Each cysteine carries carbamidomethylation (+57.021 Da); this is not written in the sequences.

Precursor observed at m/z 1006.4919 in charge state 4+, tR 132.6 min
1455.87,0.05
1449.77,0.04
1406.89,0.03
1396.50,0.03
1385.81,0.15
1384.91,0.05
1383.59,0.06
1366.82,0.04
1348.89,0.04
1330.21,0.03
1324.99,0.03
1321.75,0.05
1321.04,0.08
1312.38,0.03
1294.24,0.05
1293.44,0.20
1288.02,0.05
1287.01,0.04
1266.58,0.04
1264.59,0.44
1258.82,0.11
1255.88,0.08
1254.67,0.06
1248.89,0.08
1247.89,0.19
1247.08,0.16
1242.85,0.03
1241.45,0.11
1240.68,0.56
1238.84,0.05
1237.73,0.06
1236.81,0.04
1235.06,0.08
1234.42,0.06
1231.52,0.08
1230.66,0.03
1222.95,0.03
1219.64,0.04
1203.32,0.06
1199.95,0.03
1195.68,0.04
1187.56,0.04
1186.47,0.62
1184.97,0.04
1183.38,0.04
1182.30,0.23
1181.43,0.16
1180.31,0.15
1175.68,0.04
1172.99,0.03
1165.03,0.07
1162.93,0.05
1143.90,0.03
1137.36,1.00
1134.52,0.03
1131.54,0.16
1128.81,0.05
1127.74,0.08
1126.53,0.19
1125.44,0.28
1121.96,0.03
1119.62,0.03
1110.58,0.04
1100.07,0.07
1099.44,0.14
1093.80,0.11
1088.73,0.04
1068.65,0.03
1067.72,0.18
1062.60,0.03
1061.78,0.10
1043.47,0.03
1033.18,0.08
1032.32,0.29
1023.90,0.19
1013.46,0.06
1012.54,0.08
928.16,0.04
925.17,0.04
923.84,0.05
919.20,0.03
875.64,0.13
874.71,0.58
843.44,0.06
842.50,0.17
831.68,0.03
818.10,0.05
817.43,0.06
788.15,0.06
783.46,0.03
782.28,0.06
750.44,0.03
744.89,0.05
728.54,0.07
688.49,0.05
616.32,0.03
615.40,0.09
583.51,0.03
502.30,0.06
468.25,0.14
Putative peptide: RSADFSEAVQTVRDANPAFADLMFEQNGLNLFYASK 99%
Modified residues: none; Elemental formula: C178H268N48O57S; Monoisotopic mass: 4021.9269 Da; Bonds covered: 15 of 35; Neutral mass: 4021.938 Da; Order taken from the database: R1-A15, P17-F19, Q26-N27, G28-L29, A34-K36
Marked peaks:
- y4, 468.25
- y5, 615.40
- y5 M+1, 616.32
- y6, 728.54
- y7, 842.50
- y7 M+1, 843.44
- b16++, 874.71
- y9, 1012.54
- y9 M+1, 1013.46
- b19++, 1032.32
- b20++, 1067.72
- b30+++, 1099.44
- b21++, 1125.44
- b31+++, 1137.36
- b22++, 1181.43
- y21++, 1195.68
- b33+++, 1240.68
- b23++, 1247.08
- y11, 1254.67
- y12, 1383.59

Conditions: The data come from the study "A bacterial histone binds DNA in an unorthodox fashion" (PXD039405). Sample details: organism: Bdellovibrio bacteriovorus; material: cells; extract: sucrose gradient top fraction (soluble cytosolic proteins); method: LTQ Orbitrap Velos, CID, 120 min stepped gradient. Peptides were generated by digestion with trypsin. The fragments were produced by CID. Fragments were measured at unit resolution, so match them within 0.5 m/z.